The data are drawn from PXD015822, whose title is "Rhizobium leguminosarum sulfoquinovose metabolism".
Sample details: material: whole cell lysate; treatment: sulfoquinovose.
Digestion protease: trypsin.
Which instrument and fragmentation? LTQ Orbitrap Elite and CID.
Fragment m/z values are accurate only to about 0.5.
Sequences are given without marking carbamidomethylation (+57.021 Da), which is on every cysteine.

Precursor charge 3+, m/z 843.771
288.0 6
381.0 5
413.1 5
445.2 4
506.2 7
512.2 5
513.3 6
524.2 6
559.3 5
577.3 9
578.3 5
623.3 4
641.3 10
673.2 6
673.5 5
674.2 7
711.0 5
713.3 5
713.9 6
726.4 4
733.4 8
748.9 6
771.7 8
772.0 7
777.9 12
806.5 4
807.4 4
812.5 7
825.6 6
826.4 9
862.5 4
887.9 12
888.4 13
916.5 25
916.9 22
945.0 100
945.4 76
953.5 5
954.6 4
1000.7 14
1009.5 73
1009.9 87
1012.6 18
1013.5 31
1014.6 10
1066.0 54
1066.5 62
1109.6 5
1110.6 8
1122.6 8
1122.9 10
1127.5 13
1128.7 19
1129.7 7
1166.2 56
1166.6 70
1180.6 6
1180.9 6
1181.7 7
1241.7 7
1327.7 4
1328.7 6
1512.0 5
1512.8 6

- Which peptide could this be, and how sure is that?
  VVSLLEGGYDLEGLAESAGMHILR, very strong

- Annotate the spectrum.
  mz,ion
288.0,y2
512.2,b5
623.3,b6-H2O
641.3,b6
673.5,y19+++
726.4,y6
777.9,y22+++
806.5,y15++
888.4,y16++
916.5,y17++
945.0,y18++
1000.7,y19-H2O++
1009.9,y19++
1013.5,y9
1014.6,y9 13C
1066.5,y20++
1122.9,y21++
1128.7,b11-H2O
1129.7,b11-H2O 13C
1166.6,y22++
1180.6,y11-NH3

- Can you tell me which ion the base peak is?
  What appears at m/z 945.0 is y18++, namely the last 18 residues (GGYDLEGLAESAGMHILR), charge 2+.